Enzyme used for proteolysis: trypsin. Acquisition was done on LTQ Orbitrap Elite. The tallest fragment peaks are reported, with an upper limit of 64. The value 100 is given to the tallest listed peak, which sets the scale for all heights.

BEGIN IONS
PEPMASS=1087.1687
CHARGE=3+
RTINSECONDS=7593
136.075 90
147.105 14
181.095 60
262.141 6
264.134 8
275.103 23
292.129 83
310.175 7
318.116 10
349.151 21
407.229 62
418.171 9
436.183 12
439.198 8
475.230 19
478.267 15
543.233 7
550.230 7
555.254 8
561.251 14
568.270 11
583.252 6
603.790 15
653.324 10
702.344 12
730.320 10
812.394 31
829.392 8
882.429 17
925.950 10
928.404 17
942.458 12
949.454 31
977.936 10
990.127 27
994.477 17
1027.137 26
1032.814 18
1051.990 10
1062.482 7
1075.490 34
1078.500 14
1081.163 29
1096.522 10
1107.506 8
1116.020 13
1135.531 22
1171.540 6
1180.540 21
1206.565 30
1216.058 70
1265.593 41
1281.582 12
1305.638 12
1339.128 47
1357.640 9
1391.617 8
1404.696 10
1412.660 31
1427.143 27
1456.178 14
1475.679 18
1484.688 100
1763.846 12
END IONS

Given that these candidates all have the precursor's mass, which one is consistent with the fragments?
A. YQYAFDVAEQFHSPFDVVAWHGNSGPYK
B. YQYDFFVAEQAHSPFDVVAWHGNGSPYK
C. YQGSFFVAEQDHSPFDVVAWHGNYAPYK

C, that is, YQGSFFVAEQDHSPFDVVAWHGNYAPYK. The counts of b and y ions that match are 7 for A, 7 for B and 36 for C.

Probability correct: 99%
Peak labels:
ion	m/z
y2 +YK	310.175
y3 +P	407.229
y4 +A	478.267
y7 +GNY	812.394
y8 +H	949.454
y8++	475.230
y9 +W	1135.531
y9++	568.270
y10 +A	1206.565
y10++	603.790
y11 +V	1305.638
y11++	653.324
y12 +V	1404.696
y15 +PFD	1763.846
y15++	882.429
y16++ +S	925.950
y17++ +H	994.477
y18++ +D	1051.990
y19++ +Q	1116.020
y20++ +E	1180.540
y21++ +A	1216.058
y22++ +V	1265.593
y23++ +F	1339.128
y24++ +F	1412.660
y25++ +S	1456.178
y26++ +G	1484.688
y26+++	990.127
y27+++ +Q	1032.814
b2 +YQ	292.129
b3 +G	349.151
b4 +S	436.183
b5 +F	583.252
b6 +F	730.320
b7 +V	829.392
b16++	928.404
b17++ +V	977.936
b24++	1391.617
b25++ +A	1427.143
y19-NH3++	1107.506
y20-H2O++	1171.540
b2-NH3	275.103
b4-H2O	418.171
a2	264.134
a5	555.254
parent-H2O+++	1081.163
int. GSFF	439.198
Y immonium	136.075